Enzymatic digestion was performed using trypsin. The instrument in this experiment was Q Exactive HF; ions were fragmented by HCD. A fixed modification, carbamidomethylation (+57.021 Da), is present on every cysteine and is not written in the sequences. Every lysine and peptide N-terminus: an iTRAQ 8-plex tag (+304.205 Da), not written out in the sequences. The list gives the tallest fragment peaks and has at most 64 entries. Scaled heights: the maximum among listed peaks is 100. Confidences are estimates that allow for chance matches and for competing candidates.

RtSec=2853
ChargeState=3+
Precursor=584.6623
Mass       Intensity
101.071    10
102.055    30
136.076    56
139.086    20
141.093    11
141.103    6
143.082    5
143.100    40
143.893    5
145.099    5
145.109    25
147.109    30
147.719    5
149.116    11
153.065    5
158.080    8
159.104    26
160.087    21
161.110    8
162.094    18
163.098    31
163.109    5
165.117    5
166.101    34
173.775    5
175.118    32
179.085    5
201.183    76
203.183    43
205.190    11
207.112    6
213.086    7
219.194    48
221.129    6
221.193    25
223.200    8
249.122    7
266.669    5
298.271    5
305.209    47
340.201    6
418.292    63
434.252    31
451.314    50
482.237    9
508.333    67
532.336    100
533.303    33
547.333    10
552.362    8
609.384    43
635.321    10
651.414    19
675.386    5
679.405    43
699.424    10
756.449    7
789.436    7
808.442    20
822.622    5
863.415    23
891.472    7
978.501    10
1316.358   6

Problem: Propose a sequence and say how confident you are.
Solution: LNFETSFTGK (very high)

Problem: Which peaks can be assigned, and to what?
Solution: 451.314 is y1 +K, 508.333 is y2 +G, 609.384 is y3 +T, 756.449 is y4 +F, 418.292 is b1 +L, 532.336 is b2 +N, 679.405 is b3 +F, 808.442 is b4 +E, 891.472 is b5-H2O, 978.501 is b6-H2O, 651.414 is a3, 102.055 is imm(E), 305.209 is intact tag

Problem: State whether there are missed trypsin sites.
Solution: No missed cleavages.